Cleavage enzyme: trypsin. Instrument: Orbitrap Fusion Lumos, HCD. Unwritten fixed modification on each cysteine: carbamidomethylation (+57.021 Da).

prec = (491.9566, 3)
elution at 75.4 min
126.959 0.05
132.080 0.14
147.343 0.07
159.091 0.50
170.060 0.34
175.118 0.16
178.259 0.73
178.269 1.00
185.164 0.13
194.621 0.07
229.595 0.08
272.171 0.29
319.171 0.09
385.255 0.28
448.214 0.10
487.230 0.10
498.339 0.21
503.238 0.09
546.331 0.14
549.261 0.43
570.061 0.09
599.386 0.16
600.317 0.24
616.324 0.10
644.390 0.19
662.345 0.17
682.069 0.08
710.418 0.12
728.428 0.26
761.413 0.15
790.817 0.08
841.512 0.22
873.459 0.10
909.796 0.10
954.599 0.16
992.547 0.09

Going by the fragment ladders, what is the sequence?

Converting the precursor at m/z 491.9566 (3+) to neutral mass gives 1472.848 Da.

y ladder (C-terminus first), start = water + proton (19.018):
y1 175.118: +156.100 = R
y2 272.171: +97.053 = P
y3 385.255: +113.084 = L/I
y4 498.339: +113.084 = L/I
y5 599.386: +101.047 = T
y6 728.428: +129.042 = E
y7 841.512: +113.084 = L/I
y8 954.599: +113.087 = L/I
Gap between the last y ion and the whole peptide (MH+): 519.26 = residues left unassigned

Result: [519.26 Da]LLETLLPR, incomplete where a mass is shown. Read L as L or I.

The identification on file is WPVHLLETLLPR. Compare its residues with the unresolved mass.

WPVH weighs 519.259, for the gap of 519.26.
The whole peptide comes to 1472.850 Da, against 1472.848 measured.

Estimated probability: 0.99
Identified fragments: [(175.12, "y1 +R"), (272.17, "y2 +P"), (385.26, "y3 +L"), (498.34, "y4 +L"), (599.39, "y5 +T"), (728.43, "y6 +E"), (841.51, "y7 +L"), (954.60, "y8 +L"), (546.33, "y9^2+ +H"), (644.39, "y11^2+ +PV"), (710.42, "y6-18"), (159.09, "imm W")]